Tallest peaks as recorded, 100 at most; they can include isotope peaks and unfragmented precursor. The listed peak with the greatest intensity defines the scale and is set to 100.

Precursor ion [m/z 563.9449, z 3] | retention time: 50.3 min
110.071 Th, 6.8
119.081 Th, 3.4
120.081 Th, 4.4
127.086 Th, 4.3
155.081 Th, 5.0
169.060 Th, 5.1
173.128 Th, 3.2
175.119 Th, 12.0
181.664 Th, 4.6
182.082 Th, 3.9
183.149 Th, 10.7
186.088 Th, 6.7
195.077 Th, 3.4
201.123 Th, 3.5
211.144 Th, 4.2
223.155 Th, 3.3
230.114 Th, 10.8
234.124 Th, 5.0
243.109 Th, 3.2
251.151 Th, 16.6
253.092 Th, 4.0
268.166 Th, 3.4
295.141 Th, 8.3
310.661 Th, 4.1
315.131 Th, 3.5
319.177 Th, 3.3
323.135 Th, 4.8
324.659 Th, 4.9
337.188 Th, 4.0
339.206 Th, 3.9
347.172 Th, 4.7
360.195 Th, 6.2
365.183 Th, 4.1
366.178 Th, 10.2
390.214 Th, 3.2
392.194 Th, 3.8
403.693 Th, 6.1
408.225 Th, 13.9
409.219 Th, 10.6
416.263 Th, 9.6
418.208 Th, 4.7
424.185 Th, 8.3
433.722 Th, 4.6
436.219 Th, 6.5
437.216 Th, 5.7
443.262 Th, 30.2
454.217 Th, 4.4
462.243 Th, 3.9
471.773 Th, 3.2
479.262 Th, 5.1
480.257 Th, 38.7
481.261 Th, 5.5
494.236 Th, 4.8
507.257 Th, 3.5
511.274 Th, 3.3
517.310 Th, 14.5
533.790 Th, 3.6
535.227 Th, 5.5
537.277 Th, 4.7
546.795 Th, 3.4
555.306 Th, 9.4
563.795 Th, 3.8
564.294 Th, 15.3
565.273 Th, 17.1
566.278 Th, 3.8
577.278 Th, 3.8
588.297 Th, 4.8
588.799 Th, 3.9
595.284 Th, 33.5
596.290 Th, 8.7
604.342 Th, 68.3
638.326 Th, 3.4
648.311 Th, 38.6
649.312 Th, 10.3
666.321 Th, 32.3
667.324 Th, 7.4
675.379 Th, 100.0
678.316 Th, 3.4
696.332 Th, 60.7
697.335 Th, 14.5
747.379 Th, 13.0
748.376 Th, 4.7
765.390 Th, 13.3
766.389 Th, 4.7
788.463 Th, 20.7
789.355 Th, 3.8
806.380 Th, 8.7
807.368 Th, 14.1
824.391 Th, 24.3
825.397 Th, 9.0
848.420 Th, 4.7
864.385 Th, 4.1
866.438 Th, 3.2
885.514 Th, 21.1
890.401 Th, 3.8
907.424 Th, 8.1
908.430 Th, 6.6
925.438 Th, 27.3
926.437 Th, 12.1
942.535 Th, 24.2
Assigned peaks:
y1 175.119
y3 409.219
y4 480.257
y5 595.284
y6 696.332
y7 824.391
y8 925.438
b2 251.151
b3 366.178
b4 437.216
b5 494.236
b7 666.321
b8 765.390
b9 866.438
b9++ 433.722
y3-NH3 392.194
y4-H2O 462.243
y5-H2O 577.278
y6-H2O 678.316
y7-H2O 806.380
y7-NH3 807.368
y7-H2O++ 403.693
y8-H2O 907.424
y8-H2O++ 454.217
b7-H2O 648.311
b7-H2O++ 324.659
b8-H2O 747.379
b9-H2O 848.420
a2 223.155
a7 638.326
internal TV-CO 173.128
internal TV 201.123
internal TQ 230.114
internal HD 253.092
internal DAGA 315.131
H immonium 110.071
F immonium 120.081
y4 isotope 481.261
y5 isotope 596.290
b7-H2O isotope 649.312
b7 isotope 667.324
y6 isotope 697.335
b8-H2O isotope 748.376
b8 isotope 766.389
y7 isotope 825.397
y8-H2O isotope 908.430
y8 isotope 926.437
Best hit: LHDAGATVTQTDASFR, firm
Molecular formula: C71H112N22O26
Share of listed intensity explained: 50%
Bond coverage: 12 of 15
Observed mass: 1688.813 Da
Probably mixed in: ANGPIASTGLAR, charge 2, m/z 564.31; its peaks: b2 186.088, b3 243.109, y4 416.263, y5 517.310, y6 604.342, y7 675.379, y8 788.463, y9 885.514, y10 942.535

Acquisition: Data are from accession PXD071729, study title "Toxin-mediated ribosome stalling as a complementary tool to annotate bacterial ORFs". Sample organism: Mycobacterium tuberculosis H37Rv. Digested with trypsin. Recorded on Orbitrap Eclipse.